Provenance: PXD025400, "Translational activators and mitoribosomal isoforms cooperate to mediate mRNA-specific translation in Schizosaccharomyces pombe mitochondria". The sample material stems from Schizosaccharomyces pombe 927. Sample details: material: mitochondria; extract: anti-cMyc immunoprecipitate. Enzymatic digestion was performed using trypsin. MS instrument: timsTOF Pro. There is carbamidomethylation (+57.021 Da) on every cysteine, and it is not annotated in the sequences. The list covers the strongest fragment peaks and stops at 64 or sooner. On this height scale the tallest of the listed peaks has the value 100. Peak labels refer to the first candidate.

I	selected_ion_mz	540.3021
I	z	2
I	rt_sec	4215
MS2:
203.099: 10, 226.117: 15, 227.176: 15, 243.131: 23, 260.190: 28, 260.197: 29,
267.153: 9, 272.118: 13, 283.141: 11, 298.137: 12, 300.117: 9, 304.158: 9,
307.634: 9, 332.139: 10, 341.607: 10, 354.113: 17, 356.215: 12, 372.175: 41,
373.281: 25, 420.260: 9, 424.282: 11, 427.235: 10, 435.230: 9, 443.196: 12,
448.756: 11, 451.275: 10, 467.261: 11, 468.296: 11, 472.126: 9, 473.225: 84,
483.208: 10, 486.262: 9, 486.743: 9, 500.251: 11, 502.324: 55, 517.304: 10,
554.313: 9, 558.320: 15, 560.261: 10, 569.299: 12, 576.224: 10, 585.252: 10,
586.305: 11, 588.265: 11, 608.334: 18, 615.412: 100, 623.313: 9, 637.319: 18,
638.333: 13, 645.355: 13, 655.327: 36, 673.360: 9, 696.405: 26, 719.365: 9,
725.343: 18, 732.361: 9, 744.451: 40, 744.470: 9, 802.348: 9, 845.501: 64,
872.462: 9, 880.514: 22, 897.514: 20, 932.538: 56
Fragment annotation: y2 +IK 260.20 | y3 +L 373.28 | y4 +E 502.32 | y5 +I 615.41 | y6 +E 744.45 | y7 +T 845.50 | y8 +S 932.54 | internal EIE 372.18 | internal TEIE 473.23
Leading candidate: FSTEIELIK (confidence 99%)
Formula: C50H82N10O16; Monoisotopic mass: 1078.5910 Da; Mass error: -1.3 ppm; Explained intensity: 41%; Cleavages seen: 7 of 8; Protein match: CDP-diacylglycerol--glycerol-3-phosphate 3-phosphatidyltransferase (pgs1, Q9HDW1); Protein's organism: Schizosaccharomyces pombe; Observed mass: 1078.590 Da